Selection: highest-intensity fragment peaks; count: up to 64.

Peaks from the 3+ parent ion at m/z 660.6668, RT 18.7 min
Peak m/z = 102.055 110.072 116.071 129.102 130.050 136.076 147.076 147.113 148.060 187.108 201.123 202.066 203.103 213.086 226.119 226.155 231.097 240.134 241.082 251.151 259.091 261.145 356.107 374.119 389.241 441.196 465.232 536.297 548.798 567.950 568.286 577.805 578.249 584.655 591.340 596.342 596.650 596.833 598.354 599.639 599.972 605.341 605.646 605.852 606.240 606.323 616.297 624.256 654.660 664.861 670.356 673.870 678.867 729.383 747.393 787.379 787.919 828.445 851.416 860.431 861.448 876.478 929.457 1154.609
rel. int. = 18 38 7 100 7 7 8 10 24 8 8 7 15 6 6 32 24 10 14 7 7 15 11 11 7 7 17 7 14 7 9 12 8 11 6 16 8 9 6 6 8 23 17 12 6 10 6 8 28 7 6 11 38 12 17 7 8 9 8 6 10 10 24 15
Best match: EEDIHPRNPPKYDKIE (prob. 90%)
Modifications: none
Theoretical neutral mass: 1978.9749 Da
Explained intensity: 38%
Cleavages seen: 7 of 15
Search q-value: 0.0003
Observed mass: 1978.979 Da
Residues the ladder does not order: P6-D13
Peak assignments: 102.055 a1, 110.072 imm(H), 130.050 y1-H2O, 136.076 imm(Y), 148.060 y1, 231.097 a2, 241.082 b2-H2O, 259.091 b2, 261.145 y2, 356.107 b3-H2O, 374.119 b3, 389.241 y3, 536.297 y13³⁺, 606.240 b5-H2O, 624.256 b5, 654.660 parent-H2O³⁺, 670.356 y11-NH3²⁺, 678.867 y11²⁺, 747.393 y12²⁺, 787.379 b13-H2O²⁺, 851.416 b14-H2O²⁺, 860.431 b14²⁺, 861.448 y14²⁺
Probable second peptide in the scan: TEKEQIVPKPEEEVAQK, charge 3, m/z 661.36; its peaks: 147.113 y1, 616.297 b5, 828.445 b7, 929.457 y8, 1154.609 y10

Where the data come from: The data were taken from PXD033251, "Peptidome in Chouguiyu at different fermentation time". The sample was taken from Siniperca chuatsi. Conditions of this sample: material: fermented fish (Chouguiyu); treatment: spontaneous fermentation; time: 8 days fermentation; extract: peptide extract (0.01 M HCl, ethanol deproteinised). Data were acquired on peptides that had not been treated with a protease. The spectra come from Q Exactive HF, and fragmentation was by HCD.